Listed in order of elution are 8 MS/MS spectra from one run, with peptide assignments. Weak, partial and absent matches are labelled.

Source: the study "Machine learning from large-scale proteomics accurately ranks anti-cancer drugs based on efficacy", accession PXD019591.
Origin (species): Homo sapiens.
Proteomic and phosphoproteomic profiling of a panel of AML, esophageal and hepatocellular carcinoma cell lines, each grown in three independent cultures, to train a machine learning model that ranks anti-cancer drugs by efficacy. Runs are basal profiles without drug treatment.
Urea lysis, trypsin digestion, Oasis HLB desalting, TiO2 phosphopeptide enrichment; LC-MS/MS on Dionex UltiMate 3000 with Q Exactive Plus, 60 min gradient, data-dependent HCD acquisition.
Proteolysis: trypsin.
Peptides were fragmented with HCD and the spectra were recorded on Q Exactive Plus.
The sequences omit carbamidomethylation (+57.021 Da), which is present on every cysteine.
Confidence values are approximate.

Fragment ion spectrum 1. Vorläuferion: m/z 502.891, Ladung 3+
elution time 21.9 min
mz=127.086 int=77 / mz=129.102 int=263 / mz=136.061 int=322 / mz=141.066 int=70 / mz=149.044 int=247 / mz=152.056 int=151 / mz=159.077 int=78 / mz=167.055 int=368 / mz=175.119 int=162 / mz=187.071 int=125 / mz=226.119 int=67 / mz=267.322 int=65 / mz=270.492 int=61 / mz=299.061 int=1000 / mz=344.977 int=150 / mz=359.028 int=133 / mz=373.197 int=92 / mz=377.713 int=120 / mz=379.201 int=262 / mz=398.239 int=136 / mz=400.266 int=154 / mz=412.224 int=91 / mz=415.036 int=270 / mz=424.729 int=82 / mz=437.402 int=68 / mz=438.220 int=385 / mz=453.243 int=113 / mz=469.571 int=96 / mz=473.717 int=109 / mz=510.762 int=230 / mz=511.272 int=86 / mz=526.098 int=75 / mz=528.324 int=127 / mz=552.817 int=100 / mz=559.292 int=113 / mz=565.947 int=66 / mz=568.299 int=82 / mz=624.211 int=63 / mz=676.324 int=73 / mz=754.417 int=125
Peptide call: ADSPGASS[+79.9663]PEQPKR
Confidence in the match: more likely than not
Other candidates: -
Marked peaks:
159.077,a2
175.119,y1
187.071,b2
377.713,y6++
400.266,y3
412.224,y7-H3PO4++
528.324,y4
568.299,y11-H3PO4++
754.417,y6

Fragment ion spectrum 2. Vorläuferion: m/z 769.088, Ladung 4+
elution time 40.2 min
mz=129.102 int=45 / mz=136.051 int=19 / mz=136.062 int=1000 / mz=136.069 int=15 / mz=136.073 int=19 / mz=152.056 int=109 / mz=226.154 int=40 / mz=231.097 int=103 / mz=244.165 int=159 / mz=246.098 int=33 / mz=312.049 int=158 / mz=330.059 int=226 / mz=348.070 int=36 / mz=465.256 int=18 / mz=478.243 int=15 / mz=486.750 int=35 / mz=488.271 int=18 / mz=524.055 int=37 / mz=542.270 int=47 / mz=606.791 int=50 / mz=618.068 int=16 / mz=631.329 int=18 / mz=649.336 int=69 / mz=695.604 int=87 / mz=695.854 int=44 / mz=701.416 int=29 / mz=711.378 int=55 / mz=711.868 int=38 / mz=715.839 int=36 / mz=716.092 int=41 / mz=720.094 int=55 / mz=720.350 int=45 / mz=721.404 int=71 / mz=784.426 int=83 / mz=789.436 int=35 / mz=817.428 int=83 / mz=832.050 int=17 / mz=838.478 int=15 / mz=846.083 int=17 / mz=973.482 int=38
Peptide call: GPGPRPSPAS[+79.9663]S[+79.9663]QEGS[+79.9663]PQLQHHSSGILPK
Confidence in the match: about even
Other candidates: -
Marked peaks:
129.102,y1-H2O
226.154,y2-H2O
244.165,y2
465.256,b5
488.271,y9++
631.329,b7-H2O
649.336,b7
701.416,y7
721.404,y13++
784.426,y15-H3PO4++
789.436,a9
817.428,b9
838.478,y8

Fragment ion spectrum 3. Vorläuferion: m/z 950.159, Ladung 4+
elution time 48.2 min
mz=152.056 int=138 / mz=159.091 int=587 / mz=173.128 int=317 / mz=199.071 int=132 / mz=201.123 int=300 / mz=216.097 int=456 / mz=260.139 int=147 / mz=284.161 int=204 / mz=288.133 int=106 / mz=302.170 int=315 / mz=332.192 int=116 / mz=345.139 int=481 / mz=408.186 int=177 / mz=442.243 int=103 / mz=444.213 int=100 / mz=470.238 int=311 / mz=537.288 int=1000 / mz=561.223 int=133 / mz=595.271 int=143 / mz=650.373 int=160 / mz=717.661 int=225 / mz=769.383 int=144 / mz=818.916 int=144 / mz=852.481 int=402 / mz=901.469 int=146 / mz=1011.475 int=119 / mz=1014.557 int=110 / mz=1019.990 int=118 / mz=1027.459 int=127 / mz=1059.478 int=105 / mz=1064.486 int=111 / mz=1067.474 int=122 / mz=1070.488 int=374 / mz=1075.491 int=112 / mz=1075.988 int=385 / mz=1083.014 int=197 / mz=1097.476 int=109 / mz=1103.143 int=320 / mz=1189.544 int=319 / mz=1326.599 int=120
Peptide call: SQEVSSTSNQENENGS[+79.9663]GSEEVCYTVINHIPHQR with an M+1 precursor
Confidence in the match: about even
Other candidates: SQEVSS[+79.9663]TSNQENENGSGSEEVCYTVINHIPHQR with an M+1 precursor, less likely; SQEVSSTS[+79.9663]NQENENGSGSEEVCYTVINHIPHQR with an M+1 precursor, less likely; SQEVS[+79.9663]STSNQENENGSGSEEVCYTVINHIPHQR with an M+1 precursor, less likely
The doubt is over which residue is modified.
Marked peaks, taking the likeliest candidate:
199.071,b2-NH3
216.097,b2
345.139,b3
444.213,b4
537.288,y4
650.373,y5
769.383,y12++
818.916,y13++
901.469,y7
1011.475,y17-NH3++
1014.557,y8
1019.990,y17++
1083.014,y19-H3PO4++

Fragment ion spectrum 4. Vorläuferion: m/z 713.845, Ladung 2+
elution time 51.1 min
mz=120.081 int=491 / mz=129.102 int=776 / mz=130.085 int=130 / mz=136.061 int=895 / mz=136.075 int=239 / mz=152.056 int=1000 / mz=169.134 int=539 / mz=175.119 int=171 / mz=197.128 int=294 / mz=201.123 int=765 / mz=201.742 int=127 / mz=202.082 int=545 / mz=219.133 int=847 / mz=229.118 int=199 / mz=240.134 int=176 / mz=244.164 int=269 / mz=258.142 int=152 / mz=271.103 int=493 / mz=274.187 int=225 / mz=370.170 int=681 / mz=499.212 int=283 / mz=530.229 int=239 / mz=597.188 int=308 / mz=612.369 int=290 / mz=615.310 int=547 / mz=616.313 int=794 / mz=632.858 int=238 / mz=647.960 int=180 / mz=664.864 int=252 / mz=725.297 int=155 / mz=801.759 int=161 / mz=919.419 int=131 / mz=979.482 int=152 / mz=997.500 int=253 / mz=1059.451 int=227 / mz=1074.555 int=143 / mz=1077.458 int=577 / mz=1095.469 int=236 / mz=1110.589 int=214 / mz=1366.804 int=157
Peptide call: SNS[+79.9663]VEKPVSSILS
Confidence in the match: almost certain
Other candidates: -
Calculated mass: 1425.6752 Da
Bonds covered: 4 of 12
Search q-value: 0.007
Residues whose order the peaks leave open: S1-N2, S3-E5, K6-S10, L12-S13
Marked peaks:
201.123,y2-H2O
202.082,b2
219.133,y2
271.103,b3-H3PO4
370.170,b4-H3PO4
499.212,b5-H3PO4
597.188,b5
997.500,b10-H3PO4
1077.458,b10-H2O
1095.469,b10

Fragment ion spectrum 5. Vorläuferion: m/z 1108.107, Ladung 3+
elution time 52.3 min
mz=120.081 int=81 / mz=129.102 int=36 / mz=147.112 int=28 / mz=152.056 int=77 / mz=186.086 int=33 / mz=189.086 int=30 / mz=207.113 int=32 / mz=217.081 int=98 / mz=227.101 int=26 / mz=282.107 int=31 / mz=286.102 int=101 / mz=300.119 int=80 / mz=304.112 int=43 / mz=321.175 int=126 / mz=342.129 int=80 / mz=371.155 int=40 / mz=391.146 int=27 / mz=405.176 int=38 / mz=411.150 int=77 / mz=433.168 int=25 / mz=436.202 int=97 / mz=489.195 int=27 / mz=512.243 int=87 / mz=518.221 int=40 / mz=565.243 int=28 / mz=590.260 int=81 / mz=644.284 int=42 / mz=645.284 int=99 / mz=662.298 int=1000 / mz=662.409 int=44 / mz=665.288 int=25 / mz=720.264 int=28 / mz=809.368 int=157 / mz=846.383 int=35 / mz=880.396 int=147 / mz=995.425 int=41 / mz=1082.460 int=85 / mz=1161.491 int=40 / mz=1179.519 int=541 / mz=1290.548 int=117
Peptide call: TDSFSSMTSDSDTTS[+79.9663]PTGQQPSDAFPEDSSK with an M+2 precursor
Confidence in the match: about even
Other candidates: TDSFSS[+79.9663]MTSDSDTTSPTGQQPSDAFPEDSSK with an M+2 precursor, less likely; TDSFS[+79.9663]SMTSDSDTTSPTGQQPSDAFPEDSSK with an M+2 precursor, less likely; TDSFSSMTS[+79.9663]DSDTTSPTGQQPSDAFPEDSSK with an M+2 precursor, less likely
The doubt is over which residue is modified.
Marked peaks, taking the likeliest candidate:
120.081,imm(F)
129.102,y1-H2O
147.112,y1
186.086,internal-GQ
189.086,a2
217.081,b2
227.101,internal-PE
282.107,internal-PSD-H2O
286.102,b3-H2O
300.119,internal-PSD
304.112,b3
321.175,y3
342.129,internal-PED
371.155,internal-PSDA
391.146,internal-TSDS
433.168,b4-H2O
436.202,y4
489.195,internal-FPED
512.243,internal-PTGQQ
518.221,internal-PSDAF
565.243,y5
590.260,y11++
644.284,y6-H2O
645.284,y6-H2O 13C
662.298,y6
809.368,y7
880.396,y8
995.425,y9
1082.460,y10
1161.491,y11-H2O
1179.519,y11
1290.548,y12-NH3

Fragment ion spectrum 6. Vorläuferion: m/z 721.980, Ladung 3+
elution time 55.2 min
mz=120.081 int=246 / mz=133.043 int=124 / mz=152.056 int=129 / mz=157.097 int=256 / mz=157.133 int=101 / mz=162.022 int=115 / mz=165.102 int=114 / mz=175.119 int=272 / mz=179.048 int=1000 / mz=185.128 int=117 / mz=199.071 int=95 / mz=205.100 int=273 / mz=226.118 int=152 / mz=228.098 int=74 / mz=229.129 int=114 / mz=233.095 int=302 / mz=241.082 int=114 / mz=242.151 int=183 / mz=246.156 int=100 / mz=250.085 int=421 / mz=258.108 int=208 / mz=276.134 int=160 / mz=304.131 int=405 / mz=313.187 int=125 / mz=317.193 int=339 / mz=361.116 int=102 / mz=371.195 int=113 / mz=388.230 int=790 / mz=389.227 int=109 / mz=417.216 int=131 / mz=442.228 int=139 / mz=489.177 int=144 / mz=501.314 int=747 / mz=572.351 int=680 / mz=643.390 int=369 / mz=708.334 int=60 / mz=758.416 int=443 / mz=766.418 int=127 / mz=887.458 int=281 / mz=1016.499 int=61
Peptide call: TMALQYGSES[+79.9663]EEDAALAAAR
Confidence in the match: about even
Other candidates: TMALQYGS[+79.9663]ESEEDAALAAAR, about even
The doubt is over which residue is modified.
Marked peaks, taking the likeliest candidate:
157.133,internal-AL-CO
175.119,y1
185.128,internal-AL
205.100,a2
229.129,y2-NH3
233.095,b2
242.151,internal-LQ
246.156,y2
258.108,internal-DAA
276.134,a3
304.131,b3
313.187,internal-ALQ
317.193,y3
371.195,y8-NH3++
388.230,y4
417.216,b4
501.314,y5
572.351,y6
643.390,y7
708.334,b6
758.416,y8
887.458,y9
1016.499,y10

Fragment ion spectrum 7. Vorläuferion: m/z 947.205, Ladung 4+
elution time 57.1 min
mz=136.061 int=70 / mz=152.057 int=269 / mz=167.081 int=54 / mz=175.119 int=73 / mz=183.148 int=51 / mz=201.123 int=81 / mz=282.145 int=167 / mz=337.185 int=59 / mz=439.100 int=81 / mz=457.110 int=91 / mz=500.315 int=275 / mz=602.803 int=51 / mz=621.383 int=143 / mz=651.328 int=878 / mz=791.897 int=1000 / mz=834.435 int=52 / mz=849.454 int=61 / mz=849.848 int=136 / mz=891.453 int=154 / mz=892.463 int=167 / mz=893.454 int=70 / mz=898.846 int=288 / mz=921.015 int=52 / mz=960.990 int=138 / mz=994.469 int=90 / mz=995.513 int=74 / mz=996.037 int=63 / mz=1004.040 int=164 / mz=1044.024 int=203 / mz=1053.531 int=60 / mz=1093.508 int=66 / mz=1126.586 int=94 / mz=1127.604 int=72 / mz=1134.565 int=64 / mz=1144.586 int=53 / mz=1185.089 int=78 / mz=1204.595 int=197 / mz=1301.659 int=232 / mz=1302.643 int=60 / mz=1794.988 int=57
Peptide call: GRLPS[+79.9663]KPKS[+79.9663]PLQQEPSQPSPPSPPICMMNALVR with an M+1 precursor
Confidence in the match: about even
Other candidates: GRLPS[+79.9663]KPKSPLQQEPSQPS[+79.9663]PPSPPICMMNALVR with an M+1 precursor, less likely; GRLPSKPKS[+79.9663]PLQQEPSQPS[+79.9663]PPSPPICMMNALVR with an M+1 precursor, less likely
The doubt is over which residue is modified.
Marked peaks, taking the likeliest candidate:
175.119,y1
282.145,internal-PSP
602.803,y10++
621.383,b6-H3PO4
651.328,y11++
791.897,y14++
834.435,y7
960.990,b17-H3PO4++
994.469,y8
1093.508,b9-H2O
1204.595,y10
1301.659,y11

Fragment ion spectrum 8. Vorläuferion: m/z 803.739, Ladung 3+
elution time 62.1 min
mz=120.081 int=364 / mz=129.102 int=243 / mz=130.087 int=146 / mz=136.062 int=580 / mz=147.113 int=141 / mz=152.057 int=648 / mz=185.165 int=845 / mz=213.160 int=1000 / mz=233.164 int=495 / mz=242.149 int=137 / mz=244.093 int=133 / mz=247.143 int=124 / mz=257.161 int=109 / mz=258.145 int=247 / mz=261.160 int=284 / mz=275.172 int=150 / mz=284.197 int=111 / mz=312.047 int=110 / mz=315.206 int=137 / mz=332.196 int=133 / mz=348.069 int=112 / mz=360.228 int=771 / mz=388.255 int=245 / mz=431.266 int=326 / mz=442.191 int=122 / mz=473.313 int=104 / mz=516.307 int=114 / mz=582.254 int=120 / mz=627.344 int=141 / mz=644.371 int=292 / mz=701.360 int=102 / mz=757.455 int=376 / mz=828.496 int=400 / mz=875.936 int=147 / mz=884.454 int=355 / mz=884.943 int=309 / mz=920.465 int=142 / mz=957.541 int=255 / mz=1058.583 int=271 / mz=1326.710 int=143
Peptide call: IVFIAPTDQGT[+79.9663]QTEALQQLQK
Confidence in the match: highly likely
Other candidates: IVFIAPT[+79.9663]DQGTQTEALQQLQK, less likely
The doubt is over which residue is modified.
Calculated mass: 2408.1989 Da
Bonds covered: 11 of 20
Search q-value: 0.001
Residues whose order the peaks leave open: I1-V2, A5-Q12
Marked peaks, taking the likeliest candidate:
120.081,imm(F)
129.102,y1-H2O
130.087,y1-NH3
147.113,y1
185.165,a2
213.160,b2
233.164,internal-FI-CO
242.149,internal-LQ
244.093,internal-DQ
247.143,internal-VF
257.161,y2-H2O
258.145,y2-NH3
261.160,internal-FI
275.172,y2
332.196,internal-FIA
360.228,b3
388.255,y3
431.266,internal-VFIA
442.191,internal-PTDQ
473.313,b4
627.344,y5-NH3
644.371,y5
757.455,y6
828.496,y7
884.454,y16-H3PO4++
957.541,y8
1058.583,y9
1326.710,y12-H3PO4